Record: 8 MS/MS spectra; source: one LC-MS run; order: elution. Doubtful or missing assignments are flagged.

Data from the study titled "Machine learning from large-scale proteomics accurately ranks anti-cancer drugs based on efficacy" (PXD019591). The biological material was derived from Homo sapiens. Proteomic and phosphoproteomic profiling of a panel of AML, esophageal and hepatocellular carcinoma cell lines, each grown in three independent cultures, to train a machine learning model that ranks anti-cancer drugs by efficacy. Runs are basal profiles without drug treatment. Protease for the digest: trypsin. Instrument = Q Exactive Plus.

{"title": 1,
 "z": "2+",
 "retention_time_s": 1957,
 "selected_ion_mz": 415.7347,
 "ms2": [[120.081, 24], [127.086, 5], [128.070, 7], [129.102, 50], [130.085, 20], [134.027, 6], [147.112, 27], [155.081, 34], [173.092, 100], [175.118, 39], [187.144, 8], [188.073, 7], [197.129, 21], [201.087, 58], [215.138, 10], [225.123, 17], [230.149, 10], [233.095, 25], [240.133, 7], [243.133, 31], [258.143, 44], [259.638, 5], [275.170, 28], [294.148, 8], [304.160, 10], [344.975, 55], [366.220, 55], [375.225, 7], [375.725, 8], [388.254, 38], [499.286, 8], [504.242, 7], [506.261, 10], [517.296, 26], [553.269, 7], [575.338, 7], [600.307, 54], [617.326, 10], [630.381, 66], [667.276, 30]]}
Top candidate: AELELQK, probability 60%; AELEIQK, probability 30%
Annotated peaks for the leading candidate:
129.10  y1-H2O
130.09  y1-NH3
147.11  y1
173.09  a2
201.09  b2
215.14  int EL-CO
225.12  int EL-H2O
243.13  int EL
258.14  y2-NH3
275.17  y2
388.25  y3
499.29  y4-H2O
517.30  y4
630.38  y5

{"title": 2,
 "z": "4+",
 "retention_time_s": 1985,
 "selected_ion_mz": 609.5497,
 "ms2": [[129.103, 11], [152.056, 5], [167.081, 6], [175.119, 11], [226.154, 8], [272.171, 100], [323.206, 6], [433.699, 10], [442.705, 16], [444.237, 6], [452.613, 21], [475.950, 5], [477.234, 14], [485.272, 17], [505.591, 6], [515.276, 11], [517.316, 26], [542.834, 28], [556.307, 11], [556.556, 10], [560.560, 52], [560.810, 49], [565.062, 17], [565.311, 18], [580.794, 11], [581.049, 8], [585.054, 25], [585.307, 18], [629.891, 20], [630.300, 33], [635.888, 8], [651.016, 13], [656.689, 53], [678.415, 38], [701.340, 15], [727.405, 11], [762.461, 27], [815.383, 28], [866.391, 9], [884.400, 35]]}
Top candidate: RVGMADANS[Phospho]PPKPLSKPRT[Phospho]PR, probability 80%; RVGMADANS[Phospho]PPKPLS[Phospho]KPRTPR, probability 15%
Organism: Homo sapiens
Annotated peaks for the leading candidate:
175.12  y1
226.15  int PK
272.17  y2
323.21  int PPK
442.71  b9-H3PO4²⁺
444.24  b4
485.27  y12³⁺
515.28  b5
517.32  y9-H3PO4²⁺
585.05  precursor-H3PO4⁴⁺
585.31  precursor-H3PO4⁴⁺ M+1
629.89  y11-H3PO4²⁺
630.30  b6
678.42  y12-H3PO4²⁺
701.34  b7
727.41  y12²⁺
815.38  b8
884.40  b9-H3PO4

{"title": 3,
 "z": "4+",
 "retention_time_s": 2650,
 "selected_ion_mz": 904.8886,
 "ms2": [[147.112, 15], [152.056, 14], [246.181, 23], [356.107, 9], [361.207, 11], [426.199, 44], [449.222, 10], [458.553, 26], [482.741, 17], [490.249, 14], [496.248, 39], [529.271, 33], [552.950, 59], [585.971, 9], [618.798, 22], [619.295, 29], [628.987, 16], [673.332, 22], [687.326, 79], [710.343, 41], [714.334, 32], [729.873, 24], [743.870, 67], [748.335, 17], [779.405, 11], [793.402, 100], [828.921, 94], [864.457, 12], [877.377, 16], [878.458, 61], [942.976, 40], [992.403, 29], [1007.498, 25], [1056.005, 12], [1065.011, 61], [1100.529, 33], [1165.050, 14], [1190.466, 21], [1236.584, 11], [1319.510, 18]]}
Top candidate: unknown

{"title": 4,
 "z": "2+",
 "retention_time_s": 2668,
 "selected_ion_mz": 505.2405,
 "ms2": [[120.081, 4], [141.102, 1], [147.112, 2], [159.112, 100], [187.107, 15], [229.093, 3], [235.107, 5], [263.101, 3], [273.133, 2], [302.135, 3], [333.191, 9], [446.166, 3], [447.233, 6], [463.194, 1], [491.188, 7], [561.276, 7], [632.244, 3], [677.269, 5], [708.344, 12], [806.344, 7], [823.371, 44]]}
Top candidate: no confident match

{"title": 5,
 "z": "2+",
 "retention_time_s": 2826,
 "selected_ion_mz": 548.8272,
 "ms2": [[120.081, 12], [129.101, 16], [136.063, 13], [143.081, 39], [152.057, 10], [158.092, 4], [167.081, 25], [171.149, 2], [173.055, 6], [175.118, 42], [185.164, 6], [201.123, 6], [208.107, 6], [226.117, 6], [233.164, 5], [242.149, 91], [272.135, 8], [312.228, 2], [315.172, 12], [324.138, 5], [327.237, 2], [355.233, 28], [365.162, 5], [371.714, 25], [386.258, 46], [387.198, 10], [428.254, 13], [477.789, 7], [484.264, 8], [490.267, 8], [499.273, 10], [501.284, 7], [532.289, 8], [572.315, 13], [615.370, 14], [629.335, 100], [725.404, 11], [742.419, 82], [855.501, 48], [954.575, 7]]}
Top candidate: unassigned

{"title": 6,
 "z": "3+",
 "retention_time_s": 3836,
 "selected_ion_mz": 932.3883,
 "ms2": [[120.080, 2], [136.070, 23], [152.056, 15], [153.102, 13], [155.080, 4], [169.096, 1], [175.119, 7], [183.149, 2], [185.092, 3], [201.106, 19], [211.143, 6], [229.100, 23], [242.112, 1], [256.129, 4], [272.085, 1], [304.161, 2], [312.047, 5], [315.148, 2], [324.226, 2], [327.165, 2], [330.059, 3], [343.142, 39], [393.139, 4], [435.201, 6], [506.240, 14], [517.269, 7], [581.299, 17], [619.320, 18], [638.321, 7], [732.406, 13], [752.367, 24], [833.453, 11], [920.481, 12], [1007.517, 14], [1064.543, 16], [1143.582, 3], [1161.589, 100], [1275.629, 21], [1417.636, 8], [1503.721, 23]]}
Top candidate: SDSTNS[Phospho]EDNYVPMNPGSSTLLAMER, probability 30%; SDS[Phospho]TNSEDNYVPMNPGSSTLLAMER, probability 30%; S[Phospho]DSTNSEDNYVPMNPGSSTLLAMER, probability 10%; SDST[Phospho]NSEDNYVPMNPGSSTLLAMER, probability 10%
Organism: Homo sapiens
Annotated peaks for the leading candidate:
155.08  int PG
175.12  y1
201.11  int PM-CO
229.10  int PM
242.11  int PGS
272.09  b3-H2O
304.16  y2
343.14  int PMN
393.14  int DNY
435.20  y3
506.24  y4
581.30  y11²⁺
619.32  y5
638.32  y12²⁺
732.41  y6
752.37  y14²⁺
833.45  y7
920.48  y8
1007.52  y9
1064.54  y10
1143.58  y11-H2O
1161.59  y11
1275.63  y12
1503.72  y14

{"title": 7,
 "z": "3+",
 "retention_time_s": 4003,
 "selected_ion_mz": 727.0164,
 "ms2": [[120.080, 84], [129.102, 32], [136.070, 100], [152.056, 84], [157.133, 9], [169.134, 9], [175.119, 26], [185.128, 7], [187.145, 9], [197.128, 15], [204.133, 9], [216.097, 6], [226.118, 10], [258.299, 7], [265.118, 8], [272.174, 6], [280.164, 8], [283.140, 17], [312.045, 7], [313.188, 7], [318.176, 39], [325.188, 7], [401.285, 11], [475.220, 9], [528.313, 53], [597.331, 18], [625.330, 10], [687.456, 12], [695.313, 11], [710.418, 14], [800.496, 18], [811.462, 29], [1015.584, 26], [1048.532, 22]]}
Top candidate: none found

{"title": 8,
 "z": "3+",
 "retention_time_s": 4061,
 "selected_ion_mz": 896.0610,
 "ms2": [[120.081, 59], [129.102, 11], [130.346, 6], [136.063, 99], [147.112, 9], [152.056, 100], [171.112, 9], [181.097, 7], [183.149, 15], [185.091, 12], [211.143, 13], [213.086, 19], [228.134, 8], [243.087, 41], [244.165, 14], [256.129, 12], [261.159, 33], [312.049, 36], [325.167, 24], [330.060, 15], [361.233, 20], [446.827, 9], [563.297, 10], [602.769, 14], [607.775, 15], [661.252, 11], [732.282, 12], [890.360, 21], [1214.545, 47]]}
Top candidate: no peptide assigned